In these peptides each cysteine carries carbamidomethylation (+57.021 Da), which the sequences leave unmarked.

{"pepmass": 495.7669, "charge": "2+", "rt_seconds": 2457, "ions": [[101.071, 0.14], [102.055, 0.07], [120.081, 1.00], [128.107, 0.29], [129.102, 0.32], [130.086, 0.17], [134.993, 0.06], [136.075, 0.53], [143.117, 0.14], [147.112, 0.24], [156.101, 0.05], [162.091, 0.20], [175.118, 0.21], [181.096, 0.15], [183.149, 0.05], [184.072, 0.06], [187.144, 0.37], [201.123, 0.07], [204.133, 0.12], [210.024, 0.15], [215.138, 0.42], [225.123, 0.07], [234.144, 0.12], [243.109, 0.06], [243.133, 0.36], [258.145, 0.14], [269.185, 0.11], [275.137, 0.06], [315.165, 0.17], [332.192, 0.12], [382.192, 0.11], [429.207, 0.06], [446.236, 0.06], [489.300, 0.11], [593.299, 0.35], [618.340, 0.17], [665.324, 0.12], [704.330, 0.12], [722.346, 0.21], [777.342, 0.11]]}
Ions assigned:
F immonium: 120.08
int. LE-CO: 215.14
int. LE: 243.13
y5: 593.30
y1-H2O: 129.10
a1: 128.11
y1: 147.11
y6: 722.35
y3-NH3: 315.17
y1-NH3: 130.09
Q immonium: 101.07
y3: 332.19
y2: 204.13
y6-H2O: 704.33
b2: 269.19
int. LE-H2O: 225.12
E immonium: 102.06
y4-NH3: 429.21
int. NQ: 243.11
y4: 446.24
b1: 156.10
Leading candidate: (ac)-LLEFNQGK (prob. 99%)
Mods: acetylation on the N-terminus | Calculated mass: 989.5182 Da | Share of listed intensity explained: 61% | Protein match: Glycine--tRNA ligase (GARS1, P41250) | Taxon: Homo sapiens | Order not shown by the fragments: none

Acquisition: The sample analysed here came from Homo sapiens. Digestion: trypsin. The peptide ions were fragmented by HCD.